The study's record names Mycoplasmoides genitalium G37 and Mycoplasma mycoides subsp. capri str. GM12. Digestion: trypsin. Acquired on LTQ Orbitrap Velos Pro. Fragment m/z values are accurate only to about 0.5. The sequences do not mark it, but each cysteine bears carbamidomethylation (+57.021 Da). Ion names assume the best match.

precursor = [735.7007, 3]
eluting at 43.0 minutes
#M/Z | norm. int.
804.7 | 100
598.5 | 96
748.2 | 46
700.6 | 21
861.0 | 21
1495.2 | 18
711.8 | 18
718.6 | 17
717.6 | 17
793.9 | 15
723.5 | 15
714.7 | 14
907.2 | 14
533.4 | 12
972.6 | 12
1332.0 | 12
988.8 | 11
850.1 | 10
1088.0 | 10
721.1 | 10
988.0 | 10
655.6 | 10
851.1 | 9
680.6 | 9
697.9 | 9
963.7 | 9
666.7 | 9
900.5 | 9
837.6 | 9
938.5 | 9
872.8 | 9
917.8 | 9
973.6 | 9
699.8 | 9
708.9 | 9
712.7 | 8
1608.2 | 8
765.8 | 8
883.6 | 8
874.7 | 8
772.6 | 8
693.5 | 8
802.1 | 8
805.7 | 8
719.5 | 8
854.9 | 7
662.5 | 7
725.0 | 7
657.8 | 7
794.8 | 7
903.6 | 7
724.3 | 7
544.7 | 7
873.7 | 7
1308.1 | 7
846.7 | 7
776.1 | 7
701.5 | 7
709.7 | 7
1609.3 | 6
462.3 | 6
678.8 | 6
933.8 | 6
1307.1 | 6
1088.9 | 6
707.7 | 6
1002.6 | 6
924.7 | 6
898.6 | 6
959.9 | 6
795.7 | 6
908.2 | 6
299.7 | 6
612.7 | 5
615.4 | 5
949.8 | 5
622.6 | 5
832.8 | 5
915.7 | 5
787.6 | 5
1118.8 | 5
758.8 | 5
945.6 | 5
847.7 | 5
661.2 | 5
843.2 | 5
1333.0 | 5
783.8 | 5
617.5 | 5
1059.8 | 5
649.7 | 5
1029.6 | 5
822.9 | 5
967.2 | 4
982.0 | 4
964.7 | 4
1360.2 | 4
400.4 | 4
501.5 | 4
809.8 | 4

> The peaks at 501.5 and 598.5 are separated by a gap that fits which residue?
A difference of 97.0 is observed; it matches proline (P), residue mass 97.1.

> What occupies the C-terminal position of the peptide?
That is arginine (R).

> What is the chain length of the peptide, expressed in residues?
Residues: 20.

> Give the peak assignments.
ion	m/z
y4	501.5
y5	598.5
y6	711.8
y7	874.7
y9	1118.8
y12	1360.2
y12^2	680.6
b7	699.8
b8	846.7
b9	917.8
b11	1088.0
b11^2	544.7
b13	1332.0
b13^2	666.7
b14	1495.2
b14^2	748.2
b15	1608.2
b15^2	804.7
b10 or y17^2	988.8
y6 iso1	712.7
b11 iso1	1088.9
b13 iso1	1333.0
b15 iso1	1609.3

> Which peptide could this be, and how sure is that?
{"TGAINELM[Oxidation]AAVDEYIPTPQR": "99%"}

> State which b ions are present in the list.
b7, b8, b9, b11, b13, b14 and b15.

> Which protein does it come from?
Elongation factor Tu (tuf, Q6MU81, Mycoplasma mycoides), residues 186 to 205.

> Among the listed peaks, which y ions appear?
y4, y5, y6, y7, y9 and y12.

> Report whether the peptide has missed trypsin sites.
Zero missed sites.